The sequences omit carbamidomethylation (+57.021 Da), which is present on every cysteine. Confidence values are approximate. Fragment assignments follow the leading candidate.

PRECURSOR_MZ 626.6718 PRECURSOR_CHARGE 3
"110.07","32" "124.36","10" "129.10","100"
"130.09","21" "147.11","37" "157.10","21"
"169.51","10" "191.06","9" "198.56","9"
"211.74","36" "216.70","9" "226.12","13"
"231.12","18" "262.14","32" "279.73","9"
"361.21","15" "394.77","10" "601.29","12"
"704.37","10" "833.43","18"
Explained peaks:
147.11 → y(1)
262.14 → y(2)
361.21 → y(3)
833.43 → y(9)
129.10 → y(1)-H2O
130.09 → y(1)-NH3
110.07 → Imm-H
Putative peptide: KHARPNPMLGTTGGVVDK 60%
Measured neutral mass: 1876.994 Da

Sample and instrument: Origin (species): Cupriavidus necator H16. Conditions of this sample: strain: Re2058/pCB113 (derived from H16); material: promoter pull-down eluate from crude protein extract; medium: mineral salts medium with canola oil and urea; treatment: promoter DNA pull-down. The proteins had been digested by trypsin. Spectra from Q Exactive HF. Charge deconvolution was applied to those fragments whose charge was readable.